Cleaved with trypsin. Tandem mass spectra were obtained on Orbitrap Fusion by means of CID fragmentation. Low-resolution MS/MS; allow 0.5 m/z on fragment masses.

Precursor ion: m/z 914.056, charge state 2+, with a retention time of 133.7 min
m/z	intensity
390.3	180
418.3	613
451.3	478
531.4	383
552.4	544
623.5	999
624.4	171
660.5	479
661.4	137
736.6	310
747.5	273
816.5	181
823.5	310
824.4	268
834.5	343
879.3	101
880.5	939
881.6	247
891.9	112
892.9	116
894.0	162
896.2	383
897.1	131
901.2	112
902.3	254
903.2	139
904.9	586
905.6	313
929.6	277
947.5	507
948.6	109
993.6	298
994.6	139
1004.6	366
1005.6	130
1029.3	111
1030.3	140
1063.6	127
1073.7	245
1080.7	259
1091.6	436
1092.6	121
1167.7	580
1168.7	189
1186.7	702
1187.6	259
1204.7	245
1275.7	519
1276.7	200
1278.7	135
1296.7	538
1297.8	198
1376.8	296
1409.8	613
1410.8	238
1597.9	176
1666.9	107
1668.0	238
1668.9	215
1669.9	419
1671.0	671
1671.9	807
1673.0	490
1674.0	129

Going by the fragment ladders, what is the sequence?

The precursor at m/z 914.056, charge 2+, has a neutral mass of 1826.097 Da.

The y ladder begins at 19.018 (water plus a proton) and is read from the C-terminus:
y1 451.3: +432.3 = K(+304.21)
y2 552.4: +101.1 = T
y3 623.5: +71.1 = A
y4 736.6: +113.1 = L/I
y5 823.5: +86.9 = S
y6 880.5: +57.0 = G
y7 993.6: +113.1 = L/I
y8 1080.7: +87.1 = S
y9 1167.7: +87.0 = S
y10 1296.7: +129.0 = E
y11 1409.8: +113.1 = L/I
Between the last y ion and the whole peptide (MH+): 417.3 = L/I with the terminal +304.21

b series read N-terminus first; origin at a proton (1.007):
b1 418.3: +417.3 = L/I with the terminal +304.21
b2 531.4: +113.1 = L/I
b3 660.5: +129.1 = E
b4 747.5: +87.0 = S
b5 834.5: +87.0 = S
b6 947.5: +113.0 = L/I
b7 1004.6: +57.1 = G
b8 1091.6: +87.0 = S
b9 1204.7: +113.1 = L/I
b10 1275.7: +71.0 = A
b11 1376.8: +101.1 = T
End of the b ladder to MH+ - H2O: 432.3 = K(+304.21)

Record: peptide (+304.21)-LIESSLGSIATK(+304.21), matched; mass 1826.101 Da, calculated. The masses do not tell L from I, so that choice is not read from the ladders.

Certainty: 0.99
Assigned peaks:
451.3  y1
552.4  y2
623.5  y3
736.6  y4
823.5  y5
880.5  y6
993.6  y7
1080.7  y8
1167.7  y9
1296.7  y10
1409.8  y11
418.3  b1
531.4  b2
660.5  b3
747.5  b4
834.5  b5
947.5  b6
1004.6  b7
1091.6  b8
1204.7  b9
1275.7  b10
1376.8  b11
1278.7  y10-H2O
816.5  b5-H2O
929.6  b6-H2O
1073.7  b8-H2O
1186.7  b9-H2O
390.3  a1
1063.6  y8-NH3 or a8
904.9  precursor-H2O++
624.4  y3 M+1
661.4  b3 M+1
881.6  y6 M+1
948.6  b6 M+1
994.6  y7 M+1
1005.6  b7 M+1
1092.6  b8 M+1
1168.7  y9 M+1
1187.6  b9-H2O M+1
1276.7  b10 M+1
1297.8  y10 M+1
1410.8  y11 M+1